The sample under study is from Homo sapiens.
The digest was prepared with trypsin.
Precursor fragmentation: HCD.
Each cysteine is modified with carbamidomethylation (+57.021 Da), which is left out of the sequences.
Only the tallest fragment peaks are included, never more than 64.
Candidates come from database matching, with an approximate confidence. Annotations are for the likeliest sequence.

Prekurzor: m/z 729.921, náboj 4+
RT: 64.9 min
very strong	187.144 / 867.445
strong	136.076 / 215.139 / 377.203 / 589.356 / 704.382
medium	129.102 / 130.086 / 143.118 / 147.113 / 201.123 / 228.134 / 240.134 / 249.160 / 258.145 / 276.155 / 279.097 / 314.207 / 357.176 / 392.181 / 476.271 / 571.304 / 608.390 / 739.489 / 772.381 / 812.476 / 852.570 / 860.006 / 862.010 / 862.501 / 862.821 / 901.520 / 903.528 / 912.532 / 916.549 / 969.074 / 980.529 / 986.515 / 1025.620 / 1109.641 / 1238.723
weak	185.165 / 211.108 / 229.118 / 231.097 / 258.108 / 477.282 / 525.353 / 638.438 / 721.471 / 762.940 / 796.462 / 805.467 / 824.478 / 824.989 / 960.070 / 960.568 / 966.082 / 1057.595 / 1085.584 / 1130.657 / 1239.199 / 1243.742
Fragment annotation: 147.113: y1 +K | 276.155: y2 +E | 377.203: y3 +T | 476.271: y4 +V | 589.356: y5 +L | 704.382: y6 +D | 867.445: y7 +Y | 980.529: y8 +L | 860.006: y15++ | 916.549: y16++ +L | 966.082: y17++ +V | 1109.641: y20++ +GTE | 901.520: y24+++ | 215.139: b2 +TL | 314.207: b3 +V | 571.304: b5 +QE | 986.515: b9 | 1085.584: b10 +V | 762.940: b14++ | 812.476: b15++ +V | 862.010: b16++ +V | 912.532: b17++ +T | 969.074: b18++ +L | 1025.620: b19++ +L | 129.102: y1-H2O | 130.086: y1-NH3 | 258.145: y2-H2O | 903.528: b17-H2O++ | 960.070: b18-H2O++ | 960.568: b18-NH3++ | 187.144: a2 | 1057.595: a10 | 201.123: int VT | 211.108: int EV-H2O | 228.134: int VQ | 229.118: int EV | 231.097: int TE | 258.108: int QE | 279.097: int YD | 357.176: int VQE | 392.181: int LYD | 136.076: imm Y
Sequence: TLVQEKGTEVLAVRVVTLLYDLVTEK
Assignment confidence: 99%
Other candidates: none in contention
PTMs: none | Formula: C132H226N32O41 | Theoretical neutral mass: 2915.6583 Da | Organism: Homo sapiens